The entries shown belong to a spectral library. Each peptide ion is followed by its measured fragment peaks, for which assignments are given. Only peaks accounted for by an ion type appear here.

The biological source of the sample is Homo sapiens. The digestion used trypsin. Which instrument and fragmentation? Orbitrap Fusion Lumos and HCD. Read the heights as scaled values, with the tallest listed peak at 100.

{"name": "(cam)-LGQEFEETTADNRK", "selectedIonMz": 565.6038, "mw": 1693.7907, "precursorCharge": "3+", "ms2": [
  {"productMz": 143.117, "height": 89, "ann": "a1"},
  {"productMz": 147.111, "height": 2, "ann": "y1"},
  {"productMz": 186.086, "height": 4, "ann": "GQ internal"},
  {"productMz": 200.138, "height": 9, "ann": "a2"},
  {"productMz": 209.131, "height": 3, "ann": "y3++"},
  {"productMz": 228.132, "height": 15, "ann": "b2"},
  {"productMz": 258.106, "height": 3, "ann": "QE internal"},
  {"productMz": 277.116, "height": 3, "ann": "EF internal"},
  {"productMz": 315.128, "height": 5, "ann": "GQE internal"},
  {"productMz": 352.686, "height": 5, "ann": "y6++"},
  {"productMz": 356.190, "height": 6, "ann": "b3"},
  {"productMz": 403.209, "height": 5, "ann": "y7++"},
  {"productMz": 417.254, "height": 12, "ann": "y3"},
  {"productMz": 458.726, "height": 3, "ann": "y8-H2O++"},
  {"productMz": 467.730, "height": 2, "ann": "y8++"},
  {"productMz": 485.232, "height": 6, "ann": "b4"},
  {"productMz": 523.247, "height": 3, "ann": "y9-H2O++"},
  {"productMz": 532.248, "height": 5, "ann": "y9++"},
  {"productMz": 532.280, "height": 7, "ann": "y4"},
  {"productMz": 603.317, "height": 15, "ann": "y5"},
  {"productMz": 605.784, "height": 21, "ann": "y10++"},
  {"productMz": 632.299, "height": 3, "ann": "b5"},
  {"productMz": 661.297, "height": 8, "ann": "y11-H2O++"},
  {"productMz": 670.305, "height": 33, "ann": "y11++"},
  {"productMz": 704.363, "height": 17, "ann": "y6"},
  {"productMz": 725.327, "height": 7, "ann": "y12-H2O++"},
  {"productMz": 725.824, "height": 24, "ann": "y12-NH3++"},
  {"productMz": 734.334, "height": 24, "ann": "y12++"},
  {"productMz": 753.839, "height": 5, "ann": "y13-H2O++"},
  {"productMz": 754.336, "height": 10, "ann": "y13-NH3++"},
  {"productMz": 761.340, "height": 8, "ann": "b6"},
  {"productMz": 762.844, "height": 100, "ann": "y13++"},
  {"productMz": 805.410, "height": 15, "ann": "y7"},
  {"productMz": 890.383, "height": 5, "ann": "b7"},
  {"productMz": 934.452, "height": 10, "ann": "y8"},
  {"productMz": 1063.494, "height": 8, "ann": "y9"},
  {"productMz": 1210.560, "height": 5, "ann": "y10"},
  {"productMz": 1339.599, "height": 3, "ann": "y11"}
]}
ID confidence: good, 85%